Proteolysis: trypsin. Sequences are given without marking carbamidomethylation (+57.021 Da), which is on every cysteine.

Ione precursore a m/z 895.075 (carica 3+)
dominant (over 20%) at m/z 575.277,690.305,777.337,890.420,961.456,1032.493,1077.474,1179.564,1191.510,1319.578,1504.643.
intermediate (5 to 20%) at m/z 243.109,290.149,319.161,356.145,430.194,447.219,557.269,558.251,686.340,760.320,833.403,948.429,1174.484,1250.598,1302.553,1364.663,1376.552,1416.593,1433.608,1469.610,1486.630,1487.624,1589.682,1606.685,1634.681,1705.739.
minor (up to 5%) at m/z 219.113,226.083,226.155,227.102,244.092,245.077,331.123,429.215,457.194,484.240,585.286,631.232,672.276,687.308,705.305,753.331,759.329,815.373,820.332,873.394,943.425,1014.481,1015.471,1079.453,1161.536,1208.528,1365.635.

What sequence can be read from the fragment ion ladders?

Given a precursor m/z of 895.075 and a charge of 3+, the neutral mass equals 2682.203 Da.

The y series is read from the C-terminus and starts from water plus a proton (19.018):
y 319.161: +300.143 = an unassigned stretch
y 447.219: +128.058 = Q
y 575.277: +128.058 = Q
y 690.305: +115.028 = tentatively D
y 777.337: +87.032 = S
y 890.420: +113.083 = L/I
y 961.456: +71.036 = A
y 1032.493: +71.037 = A
y 1179.564: +147.071 = F
y 1250.598: +71.034 = A
Between the last y ion and the whole peptide (MH+): 1432.61 = an unassigned stretch

b series (read from the N-terminus; start 1.007, a proton):
b2 226.155: +225.148 = perhaps K + P (order unknown)
b4 484.240: +258.085 = tentatively E + E
b5 585.286: +101.046 = T
b6 686.340: +101.054 = T
b7 833.403: +147.063 = F
b8 948.429: +115.026 = D
b9 1077.474: +129.045 = E
b10 1191.510: +114.036 = N
b11 1319.578: +128.068 = Q
b12 1433.608: +114.030 = N
b13 1504.643: +71.035 = A

Putting the steps together: <225.148><258.085>TTFDENQNAFAALS<115.028>QQ<300.143>. This is not a full sequence. L is written for L/I.

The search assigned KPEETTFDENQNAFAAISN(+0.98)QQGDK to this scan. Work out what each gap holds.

The gap of 225.148 is KP, calculated 225.148.
The gap of 258.085 is EE, calculated 258.085.
The gap of 115.028 is N(+0.98), calculated 115.027.
The gap of 300.143 is GDK, calculated 300.143.
Total: 2682.205 Da calculated, 2682.203 Da from the precursor.

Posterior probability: 99%
Assigned peaks: 219.113 [int(AF)]; 226.083 [int(EN-H2O)]; 226.155 [b2]; 227.102 [int(PE)]; 243.109 [int(NQ)]; 244.092 [int(EN)]; 245.077 [int(DE)]; 290.149 [int(AFA)]; 319.161 [y3]; 331.123 [int(SN(+0.98)Q)]; 356.145 [int(PEE)]; 430.194 [y4-NH3]; 447.219 [y4]; 457.194 [int(PEET)]; 484.240 [b4]; 557.269 [y5-H2O]; 558.251 [y5-NH3]; 575.277 [y5]; 585.286 [b5]; 686.340 [b6]; 690.305 [y6]; 705.305 [int(PEETTF)]; 759.329 [y7-H2O]; 777.337 [y7]; 833.403 [b7]; 873.394 [y8-NH3]; 890.420 [y8]; 948.429 [b8]; 961.456 [y9]; 1014.481 [y10-H2O]; 1015.471 [y10-NH3]; 1032.493 [y10]; 1077.474 [b9]; 1174.484 [b10-NH3]; 1179.564 [y11]; 1191.510 [b10]; 1250.598 [y12]; 1302.553 [b11-NH3]; 1319.578 [b11]; 1416.593 [b12-NH3]; 1433.608 [b12]; 1486.630 [b13-H2O]; 1487.624 [b13-NH3]; 1504.643 [b13]; 1634.681 [b14-NH3]; 1705.739 [b15-NH3]